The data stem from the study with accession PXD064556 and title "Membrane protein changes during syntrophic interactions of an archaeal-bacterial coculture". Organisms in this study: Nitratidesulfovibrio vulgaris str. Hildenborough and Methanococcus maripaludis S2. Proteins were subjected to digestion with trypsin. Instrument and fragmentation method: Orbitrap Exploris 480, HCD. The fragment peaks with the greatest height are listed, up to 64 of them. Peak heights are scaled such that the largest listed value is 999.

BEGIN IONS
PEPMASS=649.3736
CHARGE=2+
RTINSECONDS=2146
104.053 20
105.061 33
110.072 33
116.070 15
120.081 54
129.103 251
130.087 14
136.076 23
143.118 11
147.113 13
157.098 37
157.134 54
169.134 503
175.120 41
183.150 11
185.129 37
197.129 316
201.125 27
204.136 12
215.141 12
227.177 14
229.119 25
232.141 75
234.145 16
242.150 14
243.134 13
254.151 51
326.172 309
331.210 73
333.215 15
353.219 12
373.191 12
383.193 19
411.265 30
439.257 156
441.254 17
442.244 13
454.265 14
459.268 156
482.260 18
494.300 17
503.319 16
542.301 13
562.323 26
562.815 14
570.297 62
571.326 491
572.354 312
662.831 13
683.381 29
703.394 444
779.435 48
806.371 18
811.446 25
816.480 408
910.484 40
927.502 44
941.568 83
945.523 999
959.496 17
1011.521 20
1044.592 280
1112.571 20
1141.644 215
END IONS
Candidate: GVPVELMLQVGR [99%]
Modifications: none; Error: +7.9 ppm; Share of listed intensity explained: 87%; Bond coverage: 10 of 11; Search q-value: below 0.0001; Source protein: Methyl-coenzyme M reductase I, protein D (mcrD, Q6LWZ8); Location: 66-77; Species: Methanococcus maripaludis; Measured neutral mass: 1296.733 Da; Order not fixed by the main ion series: G1-V2
Fragment assignments:
ion	m/z
y1+	175.120
y2+	232.141
y3+	331.210
y4+	459.268
y5+	572.354
y6+	703.394
y7+	816.480
y8+	945.523
y9+	1044.592
y10+	1141.644
y10++	571.326
b2+	157.098
b3+	254.151
b4+	353.219
b5+	482.260
y4-NH3+	442.244
y10-H2O++	562.323
y10-NH3++	562.815
a2+	129.103
a5+	454.265
int. VP-CO	169.134
int. VP	197.129
int. VE-CO	201.125
int. EL-CO	215.141
int. VE	229.119
int. LQ	242.150
int. EL	243.134
int. PVE	326.172
int. MLQ	373.191
int. PVEL	439.257
int. PVELM	570.297
int. PVELML	683.381
Imm-M	104.053
Probable co-eluting peptide: ALTTMFEGIVSK, charge 2, m/z 648.85; its peaks: y1+ 147.113, b2+ 185.129, y2+ 234.145, y3+ 333.215, y5+ 503.319, y7+ 779.435, y9+ 1011.521, y10+ 1112.571